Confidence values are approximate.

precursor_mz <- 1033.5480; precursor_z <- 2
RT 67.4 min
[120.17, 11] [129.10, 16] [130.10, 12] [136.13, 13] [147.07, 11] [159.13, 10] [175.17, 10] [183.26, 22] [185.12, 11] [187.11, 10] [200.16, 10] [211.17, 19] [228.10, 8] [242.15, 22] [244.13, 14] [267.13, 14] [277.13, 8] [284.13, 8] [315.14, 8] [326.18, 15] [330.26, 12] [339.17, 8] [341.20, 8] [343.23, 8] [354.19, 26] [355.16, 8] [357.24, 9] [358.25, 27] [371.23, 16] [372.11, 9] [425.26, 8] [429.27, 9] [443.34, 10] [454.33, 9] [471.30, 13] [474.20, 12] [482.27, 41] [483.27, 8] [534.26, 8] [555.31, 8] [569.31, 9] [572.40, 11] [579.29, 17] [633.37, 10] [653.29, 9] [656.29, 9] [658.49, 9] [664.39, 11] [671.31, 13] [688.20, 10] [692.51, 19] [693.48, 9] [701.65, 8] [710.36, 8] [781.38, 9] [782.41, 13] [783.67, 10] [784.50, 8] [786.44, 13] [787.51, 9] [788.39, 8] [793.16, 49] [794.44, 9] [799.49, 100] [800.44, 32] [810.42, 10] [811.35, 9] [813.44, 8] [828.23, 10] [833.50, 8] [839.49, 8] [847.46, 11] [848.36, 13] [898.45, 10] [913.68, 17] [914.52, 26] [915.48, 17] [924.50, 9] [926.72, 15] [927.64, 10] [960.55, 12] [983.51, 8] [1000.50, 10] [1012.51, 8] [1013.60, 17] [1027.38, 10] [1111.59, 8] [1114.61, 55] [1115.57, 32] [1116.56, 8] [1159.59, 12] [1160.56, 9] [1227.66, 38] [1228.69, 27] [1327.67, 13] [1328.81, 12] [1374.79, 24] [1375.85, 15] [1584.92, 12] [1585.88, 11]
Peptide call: (pyro)-QELQPLFITVDPVRDNAK
Est. probability: 0.99
Modified residues: cyclisation to pyroglutamate on the N-terminus | Formula: C93H148N24O29 | Theoretical neutral mass: 2065.0844 Da | Precursor error: -1.4 ppm | Explained intensity: 51% | Backbone bonds with an ion: 11 of 17
Fragment assignments: 120.17: immonium F, 129.10: y1-H2O, 147.07: y1, 200.16: y2-H2O, 315.14: y3-NH3, 326.18: a3, 354.19: b3, 355.16: b3 isotope, 429.27: y4-H2O, 454.33: a4, 482.27: b4, 483.27: b4 isotope, 579.29: b5, 664.39: a6, 692.51: b6, 693.48: b6 isotope, 782.41: y7-NH3, 793.16: y14++, 799.49: y7, 800.44: y7 isotope, 839.49: b7, 913.68: y16++, 914.52: y8, 915.48: y8 isotope, 924.50: a8, 1013.60: y9, 1114.61: y10, 1115.57: y10 isotope, 1227.66: y11, 1228.69: y11 isotope, 1374.79: y12, 1375.85: y12 isotope, 1584.92: y14, 1585.88: y14 isotope

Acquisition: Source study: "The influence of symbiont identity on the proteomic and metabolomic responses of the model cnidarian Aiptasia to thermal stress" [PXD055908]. Sample organism: Exaiptasia diaphana. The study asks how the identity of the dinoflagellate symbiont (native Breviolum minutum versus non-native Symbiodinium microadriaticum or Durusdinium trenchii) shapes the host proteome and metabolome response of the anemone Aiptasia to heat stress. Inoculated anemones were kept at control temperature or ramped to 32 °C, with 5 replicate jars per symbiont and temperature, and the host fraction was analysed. Experimental condition: material: host tissue fraction (symbionts removed). For digestion, trypsin was used. Instrument = Orbitrap Fusion Lumos; fragmentation = HCD. MS2 resolution: low (0.5 m/z tolerance).